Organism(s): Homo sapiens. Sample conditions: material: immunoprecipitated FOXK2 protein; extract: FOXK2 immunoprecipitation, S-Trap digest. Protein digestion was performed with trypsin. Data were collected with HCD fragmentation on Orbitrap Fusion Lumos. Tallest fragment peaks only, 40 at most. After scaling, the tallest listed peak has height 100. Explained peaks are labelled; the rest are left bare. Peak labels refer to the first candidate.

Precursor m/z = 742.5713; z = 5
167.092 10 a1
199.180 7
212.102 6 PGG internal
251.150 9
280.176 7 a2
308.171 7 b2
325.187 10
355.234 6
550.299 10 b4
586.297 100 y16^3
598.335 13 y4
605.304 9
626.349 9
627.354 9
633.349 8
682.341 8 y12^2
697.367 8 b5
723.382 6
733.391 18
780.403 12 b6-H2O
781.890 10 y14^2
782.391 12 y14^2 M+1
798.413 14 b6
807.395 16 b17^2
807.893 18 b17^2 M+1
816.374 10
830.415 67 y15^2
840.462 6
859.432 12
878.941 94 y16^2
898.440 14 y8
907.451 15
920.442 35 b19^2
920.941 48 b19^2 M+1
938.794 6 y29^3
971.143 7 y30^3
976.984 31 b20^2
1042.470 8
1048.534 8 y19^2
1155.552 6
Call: H(+57.02)LEIFTPPGGGGHGGAAPELPPAQPRPDAGGDFYLR, probability 0.20; HLE(+57.02)IFTPPGGGGHGGAAPELPPAQPRPDAGGDFYLR, probability 0.10; (+57.02)-HLEIFTPPGGGGHGGAAPELPPAQPRPDAGGDFYLR, probability 0.05
The fragments leave the site open.
Precursor neutral mass: 3707.820 Da